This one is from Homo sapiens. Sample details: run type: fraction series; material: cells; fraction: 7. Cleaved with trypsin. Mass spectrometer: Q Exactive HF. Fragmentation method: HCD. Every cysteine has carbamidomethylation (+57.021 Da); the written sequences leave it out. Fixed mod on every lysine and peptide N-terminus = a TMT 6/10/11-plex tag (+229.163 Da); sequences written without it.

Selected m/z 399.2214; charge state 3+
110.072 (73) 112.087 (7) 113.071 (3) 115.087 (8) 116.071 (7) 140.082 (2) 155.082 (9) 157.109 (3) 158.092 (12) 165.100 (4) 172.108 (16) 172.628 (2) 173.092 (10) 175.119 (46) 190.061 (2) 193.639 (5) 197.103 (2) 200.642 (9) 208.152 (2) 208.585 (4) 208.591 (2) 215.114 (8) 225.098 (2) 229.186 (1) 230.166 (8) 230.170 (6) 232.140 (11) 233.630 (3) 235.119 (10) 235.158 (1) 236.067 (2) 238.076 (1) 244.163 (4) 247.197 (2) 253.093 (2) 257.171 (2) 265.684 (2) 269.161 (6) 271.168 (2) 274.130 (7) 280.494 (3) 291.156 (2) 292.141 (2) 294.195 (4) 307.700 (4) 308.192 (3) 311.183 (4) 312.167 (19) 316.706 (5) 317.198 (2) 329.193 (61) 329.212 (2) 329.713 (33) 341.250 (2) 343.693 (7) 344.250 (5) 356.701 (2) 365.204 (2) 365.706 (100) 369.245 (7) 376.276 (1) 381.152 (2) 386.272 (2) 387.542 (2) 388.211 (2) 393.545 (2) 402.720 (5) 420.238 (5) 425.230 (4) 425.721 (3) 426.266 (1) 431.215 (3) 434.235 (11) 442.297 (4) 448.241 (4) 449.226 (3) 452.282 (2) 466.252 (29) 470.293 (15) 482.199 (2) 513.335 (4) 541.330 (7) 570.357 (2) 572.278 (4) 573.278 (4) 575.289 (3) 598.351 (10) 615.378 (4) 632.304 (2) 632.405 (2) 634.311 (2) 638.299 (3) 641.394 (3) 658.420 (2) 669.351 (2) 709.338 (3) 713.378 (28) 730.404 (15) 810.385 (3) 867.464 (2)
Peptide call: RTAGDHPGR
Assignment confidence: 0.99
Molecular formula: C46[13C]4H83N18[15N]O15
Monoisotopic mass: 1194.6421 Da
Precursor mass error: +0.3 ppm
Explained intensity: 71%
Cleavages seen: 8 of 8
Protein: Glutamine--fructose-6-phosphate aminotransferase [isomerizing] 1 (GFPT1, Q06210)
Organism: Homo sapiens
Observed mass: 1194.642 Da
Residues the ladder does not order: none
Peak identities:
175.119  y1
232.140  y2
329.193  y3
165.100  y3²⁺
466.252  y4
233.630  y4²⁺
638.299  y6
709.338  y7
810.385  y8
386.272  b1
193.639  b1²⁺
244.163  b2²⁺
615.378  b4
308.192  b4²⁺
730.404  b5
365.706  b5²⁺
867.464  b6
434.235  b6²⁺
157.109  y1-H2O
158.092  y1-NH3
215.114  y2-NH3
311.183  y3-H2O
312.167  y3-NH3
448.241  y4-H2O
449.226  y4-NH3
470.293  b2-NH3
235.158  b2-H2O²⁺
541.330  b3-NH3
271.168  b3-NH3²⁺
598.351  b4-NH3
713.378  b5-NH3
356.701  b5-H2O²⁺
425.230  b6-H2O²⁺
425.721  b6-NH3²⁺
393.545  prec-NH3³⁺
155.082  int PG
173.092  int TA
225.098  int DH-CO
235.119  int HP
253.093  int DH
292.141  int HPG
381.152  int AGDH
110.072  Imm-H
112.087  Imm-R-NH3
230.170  tag ion